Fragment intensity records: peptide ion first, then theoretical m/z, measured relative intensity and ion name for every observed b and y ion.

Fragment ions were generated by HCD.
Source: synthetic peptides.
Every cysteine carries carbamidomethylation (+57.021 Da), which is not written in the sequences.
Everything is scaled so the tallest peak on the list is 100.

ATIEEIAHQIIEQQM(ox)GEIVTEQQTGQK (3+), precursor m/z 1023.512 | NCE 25
147.113 ... 10 y1+
332.193 ... 23 y3+
433.241 ... 24 y4+
544.261 ... 9 b5+
553.796 ... 5 b10++
561.299 ... 13 y5+
610.338 ... 7 b11++
674.859 ... 5 b12++
689.358 ... 24 y6+
732.854 ... 4 y13++
738.888 ... 7 b13++
796.883 ... 11 y14++
802.918 ... 11 b14++
818.400 ... 25 y7+
860.912 ... 9 y15++
865.441 ... 9 b8+
876.435 ... 29 b15++
904.946 ... 4 b16++
919.448 ... 98 y8+
925.433 ... 12 y16++
969.467 ... 30 b17++
981.975 ... 10 y17++
993.500 ... 16 b9+
1018.516 ... 100 y9+
1026.009 ... 14 b18++
1038.518 ... 7 y18++
1075.544 ... 8 b19++
1106.584 ... 54 b10+
1131.600 ... 42 y10+
1219.668 ... 80 b11+
1260.643 ... 11 y11+
1317.664 ... 37 y12+
1318.647 ... 20 b23++
1348.711 ... 48 b12+
1464.700 ... 13 y13+
1476.769 ... 22 b13+
1604.828 ... 11 b14+

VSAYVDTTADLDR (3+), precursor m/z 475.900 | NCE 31
175.119 ... 87 y1+
187.108 ... 62 b2+
258.145 ... 9 b3+
290.146 ... 20 y2+
295.151 ... 3 y5++
396.198 ... 5 y7++
403.230 ... 85 y3+
421.208 ... 28 b4+
518.257 ... 90 y4+
520.277 ... 5 b5+
589.294 ... 100 y5+
690.342 ... 21 y6+
791.389 ... 5 y7+
906.416 ... 8 y8+
1005.485 ... 4 y9+

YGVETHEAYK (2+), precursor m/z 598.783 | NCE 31
147.113 ... 73 y1+
221.092 ... 88 b2+
310.176 ... 22 y2+
320.160 ... 30 b3+
374.685 ... 5 y6++
381.213 ... 23 y3+
408.680 ... 4 b7++
439.206 ... 17 y7++
449.203 ... 9 b4+
488.740 ... 76 y8++
510.256 ... 31 y4+
517.251 ... 87 y9++
550.251 ... 11 b5+
647.315 ... 42 y5+
687.310 ... 7 b6+
748.362 ... 75 y6+
816.352 ... 11 b7+
877.405 ... 100 y7+
887.389 ... 28 b8+
976.473 ... 25 y8+
1033.495 ... 57 y9+
1050.453 ... 10 b9+

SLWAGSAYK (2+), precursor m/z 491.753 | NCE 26
147.113 ... 7 y1+
201.123 ... 24 b2+
310.176 ... 4 y2+
381.213 ... 2 y3+
387.203 ... 8 b3+
391.695 ... 20 y7++
448.237 ... 1 y8++
458.240 ... 4 b4+
468.245 ... 2 y4+
525.267 ... 31 y5+
596.304 ... 49 y6+
782.383 ... 100 y7+

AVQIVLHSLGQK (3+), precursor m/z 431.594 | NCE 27
147.113 ... 31 y1+
171.113 ... 97 b2+
275.171 ... 7 y2+
299.171 ... 28 b3+
332.193 ... 31 y3+
335.188 ... 42 y6++
391.730 ... 65 y7++
441.264 ... 70 y8++
445.277 ... 20 y4+
497.806 ... 100 y9++
511.324 ... 1 b5+
532.309 ... 83 y5+
561.835 ... 86 y10++
611.369 ... 11 y11++
669.368 ... 90 y6+
782.452 ... 69 y7+
848.499 ... 8 b8+
881.520 ... 82 y8+
994.604 ... 8 y9+

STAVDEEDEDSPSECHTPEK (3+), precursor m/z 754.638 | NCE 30
147.113 ... 16 y1+
187.108 ... 5 y3++
189.087 ... 36 b2+
260.124 ... 52 b3+
359.193 ... 16 b4+
373.208 ... 56 y3+
474.256 ... 8 y4+
542.740 ... 21 y9++
586.256 ... 13 y10++
708.291 ... 7 y12++
765.804 ... 28 y13++
771.345 ... 10 y6+
830.326 ... 25 y14++
894.847 ... 38 y15++
952.360 ... 100 y16++
987.420 ... 8 y8+
993.879 ... 7 b18++
1001.895 ... 31 y17++
1037.413 ... 41 y18++
1084.473 ... 48 y9+
1171.505 ... 37 y10+
1286.532 ... 14 y11+
1415.574 ... 10 y12+
1530.601 ... 9 y13+

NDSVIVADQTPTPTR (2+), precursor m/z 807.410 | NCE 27
230.077 ... 49 b2+
317.109 ... 25 b3+
373.219 ... 15 y3+
416.178 ... 62 b4+
529.262 ... 35 b5+
571.320 ... 20 y5+
628.330 ... 17 b6+
672.367 ... 20 y6+
800.426 ... 26 y7+
915.453 ... 36 y8+
986.490 ... 100 y9+
1085.559 ... 78 y10+
1198.643 ... 76 y11+

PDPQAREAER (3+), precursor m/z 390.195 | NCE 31
175.119 ... 14 y1+
213.087 ... 8 b2+
366.193 ... 4 y6++
375.199 ... 2 y3+
430.223 ... 5 y7++
478.749 ... 100 y8++
504.241 ... 2 y4+
536.263 ... 8 y9++

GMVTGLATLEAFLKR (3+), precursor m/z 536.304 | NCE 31
175.119 ... 9 y1+
189.069 ... 39 b2+
282.187 ... 1 y4++
288.138 ... 10 b3+
303.214 ... 4 y2+
317.705 ... 2 y5++
382.227 ... 1 y6++
389.185 ... 6 b4+
416.298 ... 5 y3+
438.769 ... 3 y7++
446.207 ... 1 b5+
489.293 ... 13 y8++
524.811 ... 28 y9++
563.366 ... 9 y4+
581.353 ... 13 y10++
609.864 ... 62 y11++
634.404 ... 19 y5+
660.388 ... 100 y12++
709.922 ... 44 y13++
763.446 ... 29 y6+
876.530 ... 20 y7+
977.578 ... 27 y8+
1048.615 ... 19 y9+
1161.699 ... 1 y10+
1218.720 ... 4 y11+
1319.768 ... 1 y12+

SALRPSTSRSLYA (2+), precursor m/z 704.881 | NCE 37
159.076 ... 20 b2+
253.118 ... 22 y2+
272.160 ... 8 b3+
428.262 ... 34 b4+
478.767 ... 21 b9++
491.254 ... 9 y9++
522.283 ... 7 b10++
569.304 ... 4 y10++
578.825 ... 5 b11++
612.346 ... 3 b6+
660.357 ... 10 b12++
696.367 ... 17 y6+
713.394 ... 4 b7+
797.415 ... 3 y7+
800.426 ... 3 b8+
884.447 ... 8 y8+
981.500 ... 100 y9+

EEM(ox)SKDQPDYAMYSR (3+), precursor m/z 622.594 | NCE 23
175.119 ... 4 y1+
259.092 ... 5 b2+
262.151 ... 6 y2+
278.631 ... 14 y4++
395.681 ... 13 y6++
425.214 ... 59 y3+
501.721 ... 100 y8++
556.255 ... 92 y4+
620.245 ... 5 b10++
627.292 ... 96 y5+
730.827 ... 33 y12++
790.355 ... 69 y6+
804.345 ... 37 y13++
846.332 ... 72 b14++
864.340 ... 12 b7+
905.382 ... 21 y7+
1002.435 ... 25 y8+

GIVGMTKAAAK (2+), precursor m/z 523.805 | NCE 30
147.113 ... 29 y1+
171.113 ... 33 b2+
218.150 ... 6 y2+
270.181 ... 7 b3+
289.187 ... 3 y3+
327.203 ... 5 b4+
360.224 ... 6 y4+
360.707 ... 2 y7++
389.218 ... 25 y8++
438.752 ... 100 y9++
488.319 ... 5 y5+
495.294 ... 5 y10++
589.367 ... 15 y6+
720.407 ... 12 y7+
758.423 ... 2 b8+
777.429 ... 67 y8+
829.460 ... 4 b9+
876.497 ... 42 y9+
900.497 ... 4 b10+